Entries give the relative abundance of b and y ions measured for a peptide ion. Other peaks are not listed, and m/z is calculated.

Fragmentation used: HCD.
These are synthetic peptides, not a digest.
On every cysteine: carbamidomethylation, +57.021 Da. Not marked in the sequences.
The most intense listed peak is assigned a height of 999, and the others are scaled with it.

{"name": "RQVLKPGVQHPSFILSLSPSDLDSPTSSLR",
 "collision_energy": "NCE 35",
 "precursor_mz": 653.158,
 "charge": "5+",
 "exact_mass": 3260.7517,
 "mz_array": [175.119,288.203,330.687,374.203,375.235,384.235,443.258,462.267,492.281,497.319,529.975,563.315,567.670,572.341,596.681,625.414,634.375,637.815,660.367,663.386,664.383,737.917,747.400,794.460,851.002,862.427,894.518,951.060,975.511,994.576,1090.537,1177.570],
 "intensity_array": [422,152,396,108,141,36,220,342,224,111,350,371,119,533,151,145,48,127,999,98,146,751,694,530,304,672,207,61,159,115,134,94],
 "label": ["y1","y2","y6++","y7++","y3","b3","b12+++","y4","b13+++","b4","b14+++","y5","b15+++","b10++","b16+++","b5","b17+++","y12++","y6","b18+++","b12++","b13++","y7","b14++","b15++","y8","b16++","b17++","y9","b18++","y10","y11"]}

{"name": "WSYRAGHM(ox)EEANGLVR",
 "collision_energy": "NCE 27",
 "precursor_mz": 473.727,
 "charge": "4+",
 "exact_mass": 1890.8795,
 "mz_array": [175.119,222.650,274.119,274.187,387.271,421.845,437.182,444.293,483.539,502.546,503.222,558.336,567.743,569.274,629.373,632.264,667.783,724.804,753.315],
 "intensity_array": [312,40,39,999,193,56,43,634,37,56,44,400,137,258,130,529,539,95,223],
 "label": ["y1","y4++","b2","y2","y3","b10+++","b3","y4","b12+++","b13+++","b8++","y5","b9++","y15+++","y6","b10++","b11++","b12++","b13++"]}

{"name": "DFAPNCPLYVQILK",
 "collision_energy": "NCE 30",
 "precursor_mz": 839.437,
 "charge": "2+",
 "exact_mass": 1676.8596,
 "mz_array": [147.113,260.197,263.103,334.140,373.281,501.340,567.323,600.408,672.871,708.389,763.471,973.608,1133.639,1247.682,1344.734],
 "intensity_array": [352,232,788,197,79,176,165,228,860,158,207,999,286,223,352],
 "label": ["y1","y2","b2","b3","y3","y4","y9++","y5","y11++","y12++","y6","y8","y9","y10","y11"]}